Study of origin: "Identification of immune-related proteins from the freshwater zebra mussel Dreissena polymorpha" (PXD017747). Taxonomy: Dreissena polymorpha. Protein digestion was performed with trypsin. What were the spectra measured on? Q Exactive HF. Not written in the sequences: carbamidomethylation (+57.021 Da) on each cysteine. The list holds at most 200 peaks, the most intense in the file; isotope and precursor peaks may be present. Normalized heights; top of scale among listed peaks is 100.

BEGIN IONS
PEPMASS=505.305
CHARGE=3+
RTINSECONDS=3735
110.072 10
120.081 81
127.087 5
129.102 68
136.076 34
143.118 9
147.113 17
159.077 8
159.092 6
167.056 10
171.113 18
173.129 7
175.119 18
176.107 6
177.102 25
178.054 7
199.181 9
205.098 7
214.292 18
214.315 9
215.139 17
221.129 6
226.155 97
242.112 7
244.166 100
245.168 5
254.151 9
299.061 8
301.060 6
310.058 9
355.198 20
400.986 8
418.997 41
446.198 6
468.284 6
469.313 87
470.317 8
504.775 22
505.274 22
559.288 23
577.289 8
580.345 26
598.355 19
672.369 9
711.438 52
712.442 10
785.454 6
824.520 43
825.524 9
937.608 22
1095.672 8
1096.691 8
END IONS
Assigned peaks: 147.113 is y1, 244.166 is y2, 469.313 is y4, 598.355 is y5, 711.438 is y6, 824.520 is y7, 937.608 is y8, 1095.672 is y10, 171.113 is b2, 129.102 is y1-H2O, 226.155 is y2-H2O, 580.345 is y5-H2O, 559.288 is b6-H2O, 672.369 is b7-H2O, 785.454 is b8-H2O, 143.118 is a2, 159.077 is int. TG, 177.102 is int. GF-CO, 205.098 is int. GF, 215.139 is int. TL, 355.198 is int. EPK, 468.284 is int. IEPK, 120.081 is imm(F), 245.168 is y2 M+1, 470.317 is y4 M+1, 712.442 is y6 M+1, 825.524 is y7 M+1
Match: IGFTGTLLIEPKPK
How sure: 0.99
Explained intensity: 73%
Bonds covered: 9 of 13
Observed mass: 1512.893 Da